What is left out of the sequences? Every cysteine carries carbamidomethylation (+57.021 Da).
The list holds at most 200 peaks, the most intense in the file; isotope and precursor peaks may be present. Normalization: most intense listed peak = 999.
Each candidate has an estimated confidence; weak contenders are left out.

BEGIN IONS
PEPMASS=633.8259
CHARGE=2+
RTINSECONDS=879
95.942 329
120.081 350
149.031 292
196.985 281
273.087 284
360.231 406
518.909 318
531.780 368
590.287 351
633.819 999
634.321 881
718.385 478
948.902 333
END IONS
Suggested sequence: FGGTSVKDDKGR (fairly confident, 90%)
Modified residues: none
Calculated monoisotopic mass: 1265.6364 Da
Precursor mass error: +0.7 ppm
Cleavages seen: 4 of 11
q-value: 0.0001
Organism: Bacillus atrophaeus
Stretches of unproven order: F1-G2, G3-V6, K10-R12
Ion assignments: imm F 120.081 | y3 360.231 | y10²⁺ 531.780 | y5 590.287 | y6 718.385

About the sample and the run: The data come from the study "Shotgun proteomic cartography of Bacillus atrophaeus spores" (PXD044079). Sample: Bacillus atrophaeus ATCC 9372. Experimental condition: strain: ATCC 9372; material: spores; extract: SDS-PAGE single band, trypsin digest. Proteolysis was carried out with trypsin. Instrument used: Q Exactive HF.